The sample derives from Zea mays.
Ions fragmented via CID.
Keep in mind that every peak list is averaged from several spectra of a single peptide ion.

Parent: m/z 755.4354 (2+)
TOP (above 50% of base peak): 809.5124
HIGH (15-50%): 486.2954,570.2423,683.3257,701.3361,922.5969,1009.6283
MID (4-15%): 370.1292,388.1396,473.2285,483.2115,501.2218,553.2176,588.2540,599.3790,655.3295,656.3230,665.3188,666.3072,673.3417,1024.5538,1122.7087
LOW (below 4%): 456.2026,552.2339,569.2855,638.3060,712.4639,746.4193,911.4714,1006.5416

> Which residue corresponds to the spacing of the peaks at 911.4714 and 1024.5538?
It works out to 113.0824, which fits leucine or isoleucine (L/I) (residue mass 113.0841).

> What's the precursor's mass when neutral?
Computed: 1508.856 Da. Method: (m/z − 1.00728) × 2.

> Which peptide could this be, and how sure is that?
1. GGSGELSLPLLPTLR, 99%

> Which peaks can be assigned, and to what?
370.1292 b5-H2O, 388.1396 b5, 473.2285 a6, 483.2115 b6-H2O, 486.2954 y4, 501.2218 b6, 570.2423 b7-H2O, 588.2540 b7, 599.3790 y5, 673.3417 a8, 683.3257 b8-H2O, 701.3361 b8, 712.4639 y6, 746.4193 p-H2O²⁺, 809.5124 y7, 911.4714 b10, 922.5969 y8, 1006.5416 b11-H2O, 1009.6283 y9, 1024.5538 b11, 1122.7087 y10

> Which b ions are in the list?
b5, b6, b7, b8, b10 and b11.